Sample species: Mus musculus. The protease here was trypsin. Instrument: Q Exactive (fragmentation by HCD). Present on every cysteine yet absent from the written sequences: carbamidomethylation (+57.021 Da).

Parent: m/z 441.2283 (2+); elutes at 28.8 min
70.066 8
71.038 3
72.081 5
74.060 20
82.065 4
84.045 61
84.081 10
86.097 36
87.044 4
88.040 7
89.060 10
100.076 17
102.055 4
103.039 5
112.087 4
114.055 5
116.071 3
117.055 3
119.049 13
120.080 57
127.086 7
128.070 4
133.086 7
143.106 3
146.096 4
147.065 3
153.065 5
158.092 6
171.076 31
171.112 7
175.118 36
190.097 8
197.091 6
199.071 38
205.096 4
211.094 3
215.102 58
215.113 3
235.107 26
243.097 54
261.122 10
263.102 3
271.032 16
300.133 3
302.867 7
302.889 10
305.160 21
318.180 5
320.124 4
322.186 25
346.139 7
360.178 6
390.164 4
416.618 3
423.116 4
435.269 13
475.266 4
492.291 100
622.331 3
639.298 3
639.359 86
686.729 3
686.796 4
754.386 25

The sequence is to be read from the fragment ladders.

With m/z 441.2283 and charge 2+, the precursor has a neutral mass of 880.442 Da.

y ladder, read from the C-terminal end, beginning with water plus a proton (19.018):
y1 175.118: +156.100 = R
y2 322.186: +147.068 = F
y3 435.269: +113.083 = L/I
y4 492.291: +57.022 = G
y5 639.359: +147.068 = F
y6 754.386: +115.027 = D
Gap from the last y ion to MH+: 127.06 = T with the terminal +26.02

b-ion ladder, read starting at the N-terminus, from a single proton (1.007):
b1 128.070: +127.063 = T with the terminal +26.02
b2 243.097: +115.027 = D
b3 390.164: +147.067 = F

With a calculated mass of 880.444 Da, (+26.02)-TDFGIFR is the matched peptide. These steps cannot tell L from I.

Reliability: very likely
Marked peaks:
492.291: y4
639.359: y5
215.102: a2
120.080: immonium F
243.097: b2
86.097: immonium L/I
175.118: y1
235.107: internal-DF-CO
322.186: y2
754.386: y6
305.160: y2-NH3
74.060: immonium T
100.076: a1
435.269: y3
88.040: immonium D
171.112: internal-GI
158.092: y1-NH3
318.180: internal-FGI
320.124: internal-DFG
112.087: immonium R-NH3
390.164: b3
475.266: y4-NH3
128.070: b1
205.096: internal-FG
622.331: y5-NH3
263.102: internal-DF